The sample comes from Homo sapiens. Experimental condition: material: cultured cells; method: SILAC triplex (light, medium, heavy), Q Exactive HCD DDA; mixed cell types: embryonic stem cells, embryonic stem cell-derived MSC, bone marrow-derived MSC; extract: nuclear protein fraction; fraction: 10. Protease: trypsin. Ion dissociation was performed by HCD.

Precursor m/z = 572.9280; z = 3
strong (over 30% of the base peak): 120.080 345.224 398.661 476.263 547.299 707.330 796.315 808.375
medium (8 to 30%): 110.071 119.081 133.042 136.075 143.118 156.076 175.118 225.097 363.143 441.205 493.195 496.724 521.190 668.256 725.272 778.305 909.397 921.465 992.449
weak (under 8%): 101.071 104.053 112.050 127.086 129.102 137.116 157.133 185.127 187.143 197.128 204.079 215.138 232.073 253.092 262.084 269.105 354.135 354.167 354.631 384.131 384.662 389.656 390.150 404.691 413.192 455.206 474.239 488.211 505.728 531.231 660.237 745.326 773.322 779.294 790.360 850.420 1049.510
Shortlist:
1. N(deam)HMHFGAITC(cam)AMGIR, confident
Mods: deamidation on N1 and carbamidomethylation on C10
Chemical formula: C72H113N23O20S3
Matched intensity: 85%
Backbone bonds with an ion: 12 of 14
Protein match: FACT complex subunit SPT16 (SUPT16H, Q9Y5B9)
Residues: 264-278
Fragment matches: 104.053: M immonium, 110.071: H immonium, 120.080: F immonium, 133.042: C(cam) immonium, 157.133: int. AI-28, 175.118: y1, 185.127: int. AI, 187.143: int. IT-28, 197.128: int. IT-18, 204.079: int. C(cam)A-28, 215.138: int. IT, 225.097: a2, 232.073: int. C(cam)A, 253.092: b2, 262.084: int. TC(cam), 269.105: int. HM, 345.224: y3, 354.135: b6-18^2, 354.167: y6^2, 354.631: b6-17^2, 363.143: b6^2, 384.131: b3, 389.656: b7-18^2, 390.150: b7-17^2, 398.661: b7^2, 404.691: y7^2, 413.192: int. HFGA, 455.206: b8^2, 476.263: y4, 493.195: a4, 496.724: b9-18^2, 505.728: b9^2, 521.190: b4, 547.299: y5, 668.256: b5, 707.330: y6, 725.272: b6, 778.305: b7-18, 779.294: b7-17, 790.360: y7-18, 796.315: b7, 808.375: y7, 909.397: b8, 921.465: y8, 1049.510: y10